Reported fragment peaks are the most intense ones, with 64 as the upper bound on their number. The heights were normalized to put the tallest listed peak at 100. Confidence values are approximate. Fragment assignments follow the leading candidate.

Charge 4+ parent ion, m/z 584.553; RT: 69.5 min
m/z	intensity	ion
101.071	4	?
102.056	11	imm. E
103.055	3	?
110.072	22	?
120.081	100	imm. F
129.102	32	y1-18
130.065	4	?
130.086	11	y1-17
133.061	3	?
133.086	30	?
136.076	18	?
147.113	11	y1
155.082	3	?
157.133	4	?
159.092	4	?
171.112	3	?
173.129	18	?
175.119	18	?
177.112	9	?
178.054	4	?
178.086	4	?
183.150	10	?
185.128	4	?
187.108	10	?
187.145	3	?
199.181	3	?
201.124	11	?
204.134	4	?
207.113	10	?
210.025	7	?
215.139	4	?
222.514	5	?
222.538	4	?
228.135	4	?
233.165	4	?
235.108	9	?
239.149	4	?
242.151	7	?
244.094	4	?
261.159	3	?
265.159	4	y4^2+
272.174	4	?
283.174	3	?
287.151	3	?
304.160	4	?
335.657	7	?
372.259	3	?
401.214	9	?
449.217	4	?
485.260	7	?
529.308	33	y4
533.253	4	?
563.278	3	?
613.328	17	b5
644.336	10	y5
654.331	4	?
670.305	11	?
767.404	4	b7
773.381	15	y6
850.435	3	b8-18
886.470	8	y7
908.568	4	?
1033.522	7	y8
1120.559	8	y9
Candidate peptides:
1. VVREEPGTFSISFIEDPERK [0.90]
Formula: C104H163N27O34
Intensity explained: 45%
Bonds covered: 9 of 19
Protein match: Pleckstrin homology domain-containing family J member 1 (PLEKHJ1, Q9NW61)
Precursor neutral mass: 2334.183 Da

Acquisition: The sample was sourced from Homo sapiens. Conditions of this sample: material: colon tissue; method: LC-MS/MS, Q Exactive HF. The sample was digested using trypsin. Fragmentation technique: HCD.